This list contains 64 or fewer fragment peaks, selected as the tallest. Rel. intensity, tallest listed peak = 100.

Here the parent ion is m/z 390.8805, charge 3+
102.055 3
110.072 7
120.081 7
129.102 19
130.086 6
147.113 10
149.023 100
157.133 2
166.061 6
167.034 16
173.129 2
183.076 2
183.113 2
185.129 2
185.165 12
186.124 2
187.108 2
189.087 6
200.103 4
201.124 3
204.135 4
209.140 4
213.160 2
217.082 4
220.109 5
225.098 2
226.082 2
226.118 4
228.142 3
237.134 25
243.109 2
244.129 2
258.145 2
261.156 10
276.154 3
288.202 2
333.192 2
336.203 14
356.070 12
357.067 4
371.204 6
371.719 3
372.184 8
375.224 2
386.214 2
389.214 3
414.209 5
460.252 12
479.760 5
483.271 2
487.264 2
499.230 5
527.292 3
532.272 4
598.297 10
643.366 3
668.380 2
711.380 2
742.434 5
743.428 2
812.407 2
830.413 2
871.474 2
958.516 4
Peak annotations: 110.072 imm(H) | 120.081 imm(F) | 129.102 y1-H2O | 130.086 y1-NH3 | 147.113 y1 | 209.140 a2 | 237.134 b2 | 244.129 y2-NH3 | 261.156 y2 | 336.203 b3 | 371.204 y3-H2O | 372.184 y3-NH3 | 389.214 y3 | 460.252 y4 | 483.271 b4 | 499.230 internal HVFD | 598.297 b5 | 711.380 b6
Proposed peptides: {"VHVFDLAQNK": "99%"}
Modified residues: none | Calculated mass: 1169.6193 Da | Share of listed intensity explained: 36% | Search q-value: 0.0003 | Measured neutral mass: 1169.620 Da

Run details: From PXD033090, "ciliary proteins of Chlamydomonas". The material is from Chlamydomonas reinhardtii. Sample details: strain: 21gr (CC-1690, mt+); genotype: wild type; material: cilia. Peptides were produced with trypsin as the protease. Recorded with HCD fragmentation (instrument: Q Exactive HF).